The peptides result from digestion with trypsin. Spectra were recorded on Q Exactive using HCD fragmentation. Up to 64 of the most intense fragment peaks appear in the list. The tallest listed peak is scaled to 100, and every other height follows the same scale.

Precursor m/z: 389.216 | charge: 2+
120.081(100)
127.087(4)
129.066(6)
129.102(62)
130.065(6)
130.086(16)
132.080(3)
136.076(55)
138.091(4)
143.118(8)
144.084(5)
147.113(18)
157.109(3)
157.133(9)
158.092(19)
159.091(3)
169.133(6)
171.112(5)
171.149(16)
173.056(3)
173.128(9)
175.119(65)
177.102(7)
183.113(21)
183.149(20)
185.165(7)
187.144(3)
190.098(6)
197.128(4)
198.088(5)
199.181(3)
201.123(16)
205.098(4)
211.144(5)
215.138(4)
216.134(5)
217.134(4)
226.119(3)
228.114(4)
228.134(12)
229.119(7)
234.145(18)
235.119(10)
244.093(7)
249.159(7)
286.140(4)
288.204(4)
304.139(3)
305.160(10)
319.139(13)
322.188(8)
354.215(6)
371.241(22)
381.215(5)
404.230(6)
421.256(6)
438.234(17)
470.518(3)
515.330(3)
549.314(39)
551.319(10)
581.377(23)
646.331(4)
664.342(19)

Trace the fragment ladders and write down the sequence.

The precursor ion (m/z 389.216, charge 2+) has a neutral mass of 776.417 Da.

From a start of water plus a proton (19.018), the y ions read from the C-terminal end:
y1 175.119: +156.101 = R
y3 421.256: +246.137 = possibly F + V
y? 549.314: +128.058 = possibly Q, or A + G
y? 664.342: +115.028 = D
Gap from the last y ion to MH+: 113.08 = L/I

b ions: N-terminus first, starting mass one proton (1.007):
b2 229.119: +228.112 = possibly D + L/I, or E + V, or M + P
b3 286.140: +57.021 = G

b 286.140 plus y 421.256 differs from the neutral mass plus two protons by 71.04 = A

Putting the steps together: LDGA[246.137]R. This is not a full sequence. Any L could be I.

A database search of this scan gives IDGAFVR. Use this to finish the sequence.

246.137: FV, 246.137 by calculation
Calculated mass 776.418 Da; observed 776.417 Da.

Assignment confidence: 0.90
Fragment matches: 120.081 imm F; 175.119 y1; 549.314 y5; 158.092 y1-NH3; 664.342 y6; 201.123 a2; 244.093 int. DGA; 229.119 b2; 421.256 y3; 404.230 y3-NH3; 646.331 y6-H2O; 286.140 b3; 157.109 y1-H2O